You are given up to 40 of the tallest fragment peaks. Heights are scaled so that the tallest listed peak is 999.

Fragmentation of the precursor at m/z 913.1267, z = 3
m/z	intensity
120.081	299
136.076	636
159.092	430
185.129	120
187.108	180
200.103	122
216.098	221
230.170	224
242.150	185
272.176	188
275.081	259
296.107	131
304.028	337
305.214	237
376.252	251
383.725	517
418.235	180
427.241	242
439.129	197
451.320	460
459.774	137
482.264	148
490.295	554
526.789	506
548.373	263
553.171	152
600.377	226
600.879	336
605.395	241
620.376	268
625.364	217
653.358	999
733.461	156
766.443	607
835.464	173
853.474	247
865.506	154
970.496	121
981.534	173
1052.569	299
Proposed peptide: [+304.2071]-ANYLSQALQAGTVWINC[+57.0215]YDVF (probable)
Mods: a TMTpro tag on the N-terminus and carbamidomethylation on C17
Monoisotopic mass: 2736.3542 Da
Precursor mass error: +1.5 ppm
Backbone bonds with an ion: 7 of 20
Source protein: Aldehyde dehydrogenase, mitochondrial (Aldh2, P11884)
Observed mass: 2736.358 Da
Assignments:
120.081	299	imm. F
136.076	636	imm. Y
159.092	430	imm. W
185.129	120	internal-AL
187.108	180	unassigned
200.103	122	internal-QA
216.098	221	internal-SQ
230.170	224	unassigned
242.150	185	internal-LQ
272.176	188	unassigned
275.081	259	internal-NC[+57.0215]
296.107	131	unassigned
304.028	337	unassigned
305.214	237	intact tag
376.252	251	b1
383.725	517	unassigned
418.235	180	unassigned
427.241	242	unassigned
439.129	197	internal-C[+57.0215]YD
451.320	460	unassigned
459.774	137	unassigned
482.264	148	unassigned
490.295	554	b2
526.789	506	unassigned
548.373	263	unassigned
553.171	152	internal-NC[+57.0215]YD
600.377	226	unassigned
600.879	336	unassigned
605.395	241	unassigned
620.376	268	unassigned
625.364	217	a3
653.358	999	b3
733.461	156	unassigned
766.443	607	b4
835.464	173	b5-H2O
853.474	247	b5
865.506	154	unassigned
970.496	121	unassigned
981.534	173	b6
1052.569	299	b7

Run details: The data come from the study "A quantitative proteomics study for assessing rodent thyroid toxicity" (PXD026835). Material from Rattus norvegicus was analysed. Tissue lysed in RIPA buffer with inhibitors; SP3 digestion with trypsin; TMTpro 16-plex labelling; two fractions; nano-LC (UltiMate 3000, NanoMate ESI) on Q Exactive HF, top-15 data-dependent acquisition. Conditions of this sample: strain: Wistar (RjHan:WI), male; material: liver; fraction: 1. For digestion, trypsin was used. Peptides were fragmented with HCD and the spectra were recorded on Q Exactive HF.